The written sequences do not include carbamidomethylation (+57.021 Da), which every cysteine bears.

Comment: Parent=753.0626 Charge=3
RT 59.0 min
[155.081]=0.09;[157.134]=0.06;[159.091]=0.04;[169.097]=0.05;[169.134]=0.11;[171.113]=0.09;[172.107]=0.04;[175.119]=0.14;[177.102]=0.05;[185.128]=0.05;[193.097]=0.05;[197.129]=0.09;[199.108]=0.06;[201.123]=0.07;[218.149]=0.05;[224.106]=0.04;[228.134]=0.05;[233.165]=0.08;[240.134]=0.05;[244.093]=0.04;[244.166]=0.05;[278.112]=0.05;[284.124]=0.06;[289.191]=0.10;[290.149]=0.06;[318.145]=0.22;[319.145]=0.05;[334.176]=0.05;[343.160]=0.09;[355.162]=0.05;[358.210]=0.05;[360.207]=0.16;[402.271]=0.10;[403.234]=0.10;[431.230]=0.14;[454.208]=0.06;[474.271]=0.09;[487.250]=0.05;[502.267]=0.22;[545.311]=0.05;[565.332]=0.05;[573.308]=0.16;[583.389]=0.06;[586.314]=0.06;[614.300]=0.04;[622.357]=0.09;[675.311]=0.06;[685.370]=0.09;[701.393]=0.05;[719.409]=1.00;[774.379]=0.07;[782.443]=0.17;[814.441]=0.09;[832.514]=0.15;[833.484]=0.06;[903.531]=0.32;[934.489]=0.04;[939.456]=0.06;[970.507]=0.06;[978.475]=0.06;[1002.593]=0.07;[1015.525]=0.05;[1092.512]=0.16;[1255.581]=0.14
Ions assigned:
- y2 +AK, 218.149
- y3 +A, 289.191
- y4 +L, 402.271
- y5 +Y, 565.332
- y6 +G, 622.357
- y7 +P, 719.409
- y7++, 360.207
- y9 +AL, 903.531
- y10 +V, 1002.593
- b6, 675.311
- b7 +V, 774.379
- b9 +GF, 978.475
- b11 +GG, 1092.512
- b12 +Y, 1255.581
- y2-NH3, 201.123
- int GGY, 278.112
- int PGY, 318.145
- int YVA, 334.176
- int VVGF, 403.234
- int LPGY, 431.230
- int PGYLA, 502.267
Suggested sequence: TKADCVVGFGGYVALPGYLAAK 99%
PTMs: only the fixed ones; Matched intensity: 52%; Bonds covered: 12 of 21; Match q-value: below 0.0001; Taxon: Streptomyces peucetius; Observed mass: 2256.166 Da

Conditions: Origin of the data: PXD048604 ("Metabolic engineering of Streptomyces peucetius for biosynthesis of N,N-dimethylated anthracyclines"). This one is from Streptomyces peucetius subsp. caesius. The protease here was trypsin. Peptides were fragmented with HCD and the spectra were recorded on Q Exactive HF.